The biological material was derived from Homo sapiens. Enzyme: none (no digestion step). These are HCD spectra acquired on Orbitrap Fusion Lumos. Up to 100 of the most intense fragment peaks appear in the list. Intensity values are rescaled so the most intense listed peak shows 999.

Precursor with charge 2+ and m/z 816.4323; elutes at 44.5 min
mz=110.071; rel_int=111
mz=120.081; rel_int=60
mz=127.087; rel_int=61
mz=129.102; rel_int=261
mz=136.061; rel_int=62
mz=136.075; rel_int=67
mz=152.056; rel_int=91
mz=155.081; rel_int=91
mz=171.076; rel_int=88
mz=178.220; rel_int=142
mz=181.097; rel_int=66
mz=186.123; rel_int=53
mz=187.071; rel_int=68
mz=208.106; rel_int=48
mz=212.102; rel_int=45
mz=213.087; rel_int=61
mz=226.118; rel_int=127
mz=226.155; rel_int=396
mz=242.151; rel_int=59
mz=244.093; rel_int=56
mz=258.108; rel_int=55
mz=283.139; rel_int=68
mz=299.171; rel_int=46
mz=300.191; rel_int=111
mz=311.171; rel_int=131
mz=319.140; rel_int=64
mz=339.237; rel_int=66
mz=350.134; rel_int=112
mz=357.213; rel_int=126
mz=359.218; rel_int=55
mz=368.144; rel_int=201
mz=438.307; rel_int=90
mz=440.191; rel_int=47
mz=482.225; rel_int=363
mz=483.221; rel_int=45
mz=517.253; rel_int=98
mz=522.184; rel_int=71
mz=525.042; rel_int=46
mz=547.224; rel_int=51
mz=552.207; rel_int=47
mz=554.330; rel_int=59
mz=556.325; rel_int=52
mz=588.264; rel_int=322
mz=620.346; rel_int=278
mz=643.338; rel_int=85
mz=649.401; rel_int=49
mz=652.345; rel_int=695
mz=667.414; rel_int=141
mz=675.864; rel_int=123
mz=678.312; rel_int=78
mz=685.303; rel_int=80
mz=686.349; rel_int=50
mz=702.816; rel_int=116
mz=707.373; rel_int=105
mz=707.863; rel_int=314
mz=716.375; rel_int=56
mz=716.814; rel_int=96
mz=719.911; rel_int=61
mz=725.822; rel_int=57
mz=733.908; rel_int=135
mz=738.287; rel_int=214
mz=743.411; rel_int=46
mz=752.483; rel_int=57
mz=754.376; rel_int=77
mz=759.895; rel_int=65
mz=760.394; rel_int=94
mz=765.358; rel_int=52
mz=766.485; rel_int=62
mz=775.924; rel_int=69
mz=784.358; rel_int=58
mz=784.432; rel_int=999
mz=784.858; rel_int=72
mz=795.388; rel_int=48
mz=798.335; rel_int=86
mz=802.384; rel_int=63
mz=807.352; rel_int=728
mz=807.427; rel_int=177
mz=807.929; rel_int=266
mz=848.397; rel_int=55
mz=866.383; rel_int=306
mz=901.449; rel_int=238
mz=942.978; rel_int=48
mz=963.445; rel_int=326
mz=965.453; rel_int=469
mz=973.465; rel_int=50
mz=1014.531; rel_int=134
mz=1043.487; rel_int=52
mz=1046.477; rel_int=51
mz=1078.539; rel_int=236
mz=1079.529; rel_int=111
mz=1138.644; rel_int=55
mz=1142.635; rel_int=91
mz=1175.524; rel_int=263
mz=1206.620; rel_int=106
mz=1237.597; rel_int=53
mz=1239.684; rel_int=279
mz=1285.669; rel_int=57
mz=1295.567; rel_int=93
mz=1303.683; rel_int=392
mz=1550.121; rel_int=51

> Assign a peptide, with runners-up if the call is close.
LSQPKIVKWDRDM(ox)
Match probability: 99%

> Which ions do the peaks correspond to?
b3-H2O = 311.17 | internal-PKI = 339.24 | internal-PKIV = 438.31 | y4 = 552.21 | b5 = 554.33 | y10-CH4SO^2 = 620.35 | y10-H2O^2 = 643.34 | b6-H2O = 649.40 | y10^2 = 652.35 | b6 = 667.41 | y11-H2O^2 = 707.37 | y11-NH3^2 = 707.86 | y11^2 = 716.38 | b12^2 = 733.91 | y5 = 738.29 | internal-PKIVKW = 752.48 | y12^2 = 759.90 | y12^2 iso1 = 760.39 | b7 = 766.49 | parent-CH4SO^2 = 784.43 | y6-CH4SO = 802.38 | parent-H2O^2 = 807.43 | parent-NH3^2 = 807.93 | y6 = 866.38 | y7-CH4SO = 901.45 | y7 = 965.45 | y8-CH4SO = 1014.53 | y8 = 1078.54 | y9-CH4SO = 1142.64 | y9 = 1206.62 | y10-CH4SO = 1239.68 | y10-H2O = 1285.67 | y10 = 1303.68

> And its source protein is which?
Beta-2-microglobulin (B2M, P61769), residues 107 to 119.

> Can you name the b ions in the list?
b5, b6, b7 and b12.

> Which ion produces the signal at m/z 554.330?
Identity of m/z 554.330: b5 - the first 5 residues (LSQPK), charge 1+.

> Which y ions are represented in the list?
y4, y5, y6, y7, y8, y9, y10, y11 and y12.